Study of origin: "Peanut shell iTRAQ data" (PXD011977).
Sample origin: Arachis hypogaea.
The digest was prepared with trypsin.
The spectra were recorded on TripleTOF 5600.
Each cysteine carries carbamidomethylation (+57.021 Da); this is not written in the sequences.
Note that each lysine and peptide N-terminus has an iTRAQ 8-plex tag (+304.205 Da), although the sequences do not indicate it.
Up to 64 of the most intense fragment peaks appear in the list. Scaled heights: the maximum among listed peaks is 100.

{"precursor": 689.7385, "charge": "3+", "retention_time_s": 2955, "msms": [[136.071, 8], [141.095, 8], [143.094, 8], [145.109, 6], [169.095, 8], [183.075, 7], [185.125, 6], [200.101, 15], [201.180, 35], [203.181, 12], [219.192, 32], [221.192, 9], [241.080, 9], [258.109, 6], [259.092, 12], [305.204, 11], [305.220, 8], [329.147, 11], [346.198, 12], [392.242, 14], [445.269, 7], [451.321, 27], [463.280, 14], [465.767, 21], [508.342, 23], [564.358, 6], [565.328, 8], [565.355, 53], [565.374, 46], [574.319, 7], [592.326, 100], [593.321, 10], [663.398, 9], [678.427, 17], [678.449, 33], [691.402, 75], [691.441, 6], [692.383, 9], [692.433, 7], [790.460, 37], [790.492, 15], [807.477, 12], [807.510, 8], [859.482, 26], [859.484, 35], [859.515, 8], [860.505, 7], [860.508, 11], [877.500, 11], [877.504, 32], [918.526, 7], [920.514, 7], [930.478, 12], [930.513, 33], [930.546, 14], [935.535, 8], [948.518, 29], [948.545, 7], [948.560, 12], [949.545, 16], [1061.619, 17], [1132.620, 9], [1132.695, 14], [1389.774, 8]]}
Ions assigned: 592.326 -> b3; 691.402 -> b4; 565.355 -> y3; 790.460 -> b5; 678.449 -> y4; 930.513 -> b7-H2O; 948.518 -> b7; 451.321 -> y1; 859.482 -> b6-H2O; 508.342 -> y2; 1061.619 -> b8; 463.280 -> b2; 392.242 -> b1; 807.477 -> y5; 877.500 -> b6; 329.147 -> AQE internal; 663.398 -> a4; 935.535 -> y6; 1389.774 -> b11; 445.269 -> b2-H2O; 574.319 -> b3-H2O; 918.526 -> y6-NH3; 258.109 -> QE internal
Assignment: SAEVVSAIAQELGGK (firm)
Mods: only the fixed ones | Elemental formula: C76[13C]14H155N23[15N]2O29 | Calculated mass: 2066.1833 Da | Precursor error: +5.0 ppm | Cleavages seen: 14 of 14 | Neutral mass: 2066.194 Da | Stretches of unproven order: none